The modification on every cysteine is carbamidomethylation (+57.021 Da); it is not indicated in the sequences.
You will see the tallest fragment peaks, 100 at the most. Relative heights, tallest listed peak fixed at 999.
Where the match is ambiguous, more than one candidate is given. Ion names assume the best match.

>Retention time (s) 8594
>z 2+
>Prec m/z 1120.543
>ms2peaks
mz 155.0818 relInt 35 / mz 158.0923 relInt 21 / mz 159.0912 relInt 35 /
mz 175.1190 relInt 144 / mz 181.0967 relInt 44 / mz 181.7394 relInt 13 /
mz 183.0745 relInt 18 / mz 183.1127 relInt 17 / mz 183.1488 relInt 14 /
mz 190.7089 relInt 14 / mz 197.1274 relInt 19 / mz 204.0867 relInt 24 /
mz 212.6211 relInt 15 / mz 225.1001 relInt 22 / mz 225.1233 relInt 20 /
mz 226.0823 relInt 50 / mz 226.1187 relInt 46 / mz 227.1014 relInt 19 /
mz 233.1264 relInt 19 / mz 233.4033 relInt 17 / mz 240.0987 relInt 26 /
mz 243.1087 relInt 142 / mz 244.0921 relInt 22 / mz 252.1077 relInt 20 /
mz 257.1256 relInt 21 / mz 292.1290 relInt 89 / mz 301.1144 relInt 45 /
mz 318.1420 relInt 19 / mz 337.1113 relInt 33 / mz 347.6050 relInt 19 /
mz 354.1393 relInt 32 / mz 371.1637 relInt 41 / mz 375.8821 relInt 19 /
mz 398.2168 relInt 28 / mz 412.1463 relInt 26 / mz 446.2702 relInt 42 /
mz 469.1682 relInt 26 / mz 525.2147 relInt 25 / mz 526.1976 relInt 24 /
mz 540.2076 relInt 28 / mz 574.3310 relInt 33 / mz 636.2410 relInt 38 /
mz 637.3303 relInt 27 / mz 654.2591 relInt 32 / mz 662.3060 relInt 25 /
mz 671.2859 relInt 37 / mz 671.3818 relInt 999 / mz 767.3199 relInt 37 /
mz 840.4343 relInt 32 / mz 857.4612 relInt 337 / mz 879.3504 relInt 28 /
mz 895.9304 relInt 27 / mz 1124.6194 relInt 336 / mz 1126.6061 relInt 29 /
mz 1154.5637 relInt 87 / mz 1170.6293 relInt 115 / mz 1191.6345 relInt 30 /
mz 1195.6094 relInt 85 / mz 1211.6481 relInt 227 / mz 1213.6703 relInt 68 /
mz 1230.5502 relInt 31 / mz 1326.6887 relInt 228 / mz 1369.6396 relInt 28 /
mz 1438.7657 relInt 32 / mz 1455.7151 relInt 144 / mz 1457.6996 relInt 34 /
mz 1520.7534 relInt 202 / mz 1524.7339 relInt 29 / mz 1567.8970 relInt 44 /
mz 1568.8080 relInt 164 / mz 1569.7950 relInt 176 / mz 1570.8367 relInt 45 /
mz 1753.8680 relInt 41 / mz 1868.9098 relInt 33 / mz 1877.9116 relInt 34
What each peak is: y(1)+ 175.12, y(4)+ 446.27, y(6)+ 574.33, y(7)+ 671.38, y(8)+ 857.46, y(11)+ 1124.62, y(12)+ 1211.65, y(13)+ 1326.69, y(14)+ 1455.72, y(15)+ 1568.81, y(17)+ 1753.87, y(18)+ 1868.91, b(2)+ 243.11, b(3)+ 371.16, y(1)-NH3+ 158.09, y(8)-NH3+ 840.43, b(2)-H2O+ 225.10, b(2)-NH3+ 226.08, b(3)-NH3+ 354.14, b(4)-NH3+ 469.17, b(7)-NH3+ 767.32, internal-PG 155.08, internal-PGA 226.12, internal-QD 244.09, internal-QQ 257.13, internal-QDG 301.11, imm W 159.09
Call: NQQDGQLEDSPGLWPGAGTIR as its M+1 isotope
P(correct): 0.90
Mods: none | Chemical formula: C95H147N29O34 | Monoisotopic mass: 2238.0665 Da | Protein's organism: Homo sapiens

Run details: The sample was taken from Homo sapiens. Protein cleavage by trypsin. The spectra were recorded with HCD fragmentation.